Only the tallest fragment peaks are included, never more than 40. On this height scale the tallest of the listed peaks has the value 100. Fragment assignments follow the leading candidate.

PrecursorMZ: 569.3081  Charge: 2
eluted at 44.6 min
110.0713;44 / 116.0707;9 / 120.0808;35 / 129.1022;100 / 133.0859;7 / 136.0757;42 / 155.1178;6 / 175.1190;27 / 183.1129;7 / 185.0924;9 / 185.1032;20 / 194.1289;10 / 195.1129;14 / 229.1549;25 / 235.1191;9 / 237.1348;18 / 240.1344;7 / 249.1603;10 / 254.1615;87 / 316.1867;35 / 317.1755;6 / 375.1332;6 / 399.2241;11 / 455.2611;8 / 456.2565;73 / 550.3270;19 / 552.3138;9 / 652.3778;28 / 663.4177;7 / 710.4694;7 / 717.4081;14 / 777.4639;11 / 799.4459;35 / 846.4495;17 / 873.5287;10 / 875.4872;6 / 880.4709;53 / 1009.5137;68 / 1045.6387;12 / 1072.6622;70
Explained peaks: 663.4177 y5, 777.4639 y6, 880.4709 y7, 1009.5137 y8, 240.1344 b2-H2O, 136.0757 Y immonium
Shortlist:
1. KECNIVIRY (confidence 99%)
Modifications: none
Chemical formula: C50H84N14O14S
Calculated mass: 1136.6012 Da
Precursor error: +0.4 ppm
Share of listed intensity explained: 19%
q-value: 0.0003
Source protein: Interferon-induced helicase C domain-containing protein 1 (IFIH1, Q9BYX4)
Location: 799-807
Protein's organism: Homo sapiens
Residues the ladder does not order: I5-Y9

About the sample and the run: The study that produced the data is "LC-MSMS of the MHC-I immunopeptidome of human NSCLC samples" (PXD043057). The specimen is from Homo sapiens. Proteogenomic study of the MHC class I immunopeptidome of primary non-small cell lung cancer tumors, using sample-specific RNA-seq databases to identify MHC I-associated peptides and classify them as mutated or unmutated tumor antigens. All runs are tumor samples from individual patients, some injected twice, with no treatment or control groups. Conditions of this sample: material: lung tumor tissue; clinical group: non-small cell lung carcinoma; extract: MHC class I immunoprecipitation (W6/32), eluted peptides. Undigested sample; no protease applied. Instrument used: orbitrap.